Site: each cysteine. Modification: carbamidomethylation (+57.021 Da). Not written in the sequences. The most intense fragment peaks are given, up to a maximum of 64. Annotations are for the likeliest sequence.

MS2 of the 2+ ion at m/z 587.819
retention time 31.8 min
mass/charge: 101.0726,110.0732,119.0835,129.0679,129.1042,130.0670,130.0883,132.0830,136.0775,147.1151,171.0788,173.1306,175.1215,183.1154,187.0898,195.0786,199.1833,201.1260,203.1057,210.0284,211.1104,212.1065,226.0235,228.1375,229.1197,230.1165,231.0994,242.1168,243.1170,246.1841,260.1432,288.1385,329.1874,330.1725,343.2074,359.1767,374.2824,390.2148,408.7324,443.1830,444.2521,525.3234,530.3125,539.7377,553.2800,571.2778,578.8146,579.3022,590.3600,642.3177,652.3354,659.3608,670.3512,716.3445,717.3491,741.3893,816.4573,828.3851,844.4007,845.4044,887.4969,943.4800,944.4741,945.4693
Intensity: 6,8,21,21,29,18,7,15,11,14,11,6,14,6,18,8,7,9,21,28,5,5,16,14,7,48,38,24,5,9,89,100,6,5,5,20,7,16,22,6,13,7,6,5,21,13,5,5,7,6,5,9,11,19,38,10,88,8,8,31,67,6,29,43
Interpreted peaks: 147.1151 is y1 +K; 246.1841 is y2 +V; 374.2824 is y3 +K; 590.3600 is y5 +TD; 816.4573 is y7 +PE; 408.7324 is y7++; 887.4969 is y8 +A; 444.2521 is y8++; 288.1385 is b2 +TW; 359.1767 is b3 +A; 129.1042 is y1-H2O; 130.0883 is y1-NH3; 260.1432 is a2; 578.8146 is p-H2O++; 579.3022 is p-NH3++; 443.1830 is internal-PETD; 571.2778 is internal-PETDK; 670.3512 is internal-PETDKV
Interpretation: TWAPETDKVK - 99%
Chemical formula: C53H83N13O17; Calculated mass: 1173.6030 Da; Bond coverage: 6 of 9; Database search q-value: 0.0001; Measured neutral mass: 1173.623 Da
Probably mixed in: TQVQYYGTGR/2 at m/z 586.80, with 175.1215 is y1; 230.1165 is b2; 329.1874 is b3; 390.2148 is y4; 553.2800 is y5; 716.3445 is y6; 943.4800 is y8

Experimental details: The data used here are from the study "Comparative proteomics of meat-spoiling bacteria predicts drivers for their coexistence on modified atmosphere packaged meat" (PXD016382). Sample conditions: material: bacterial cells; medium: meat simulation medium; time: exponential growth phase. Enzyme used for proteolysis: trypsin. The peptide ions were fragmented by HCD; the mass spectrometer was Q Exactive HF-X.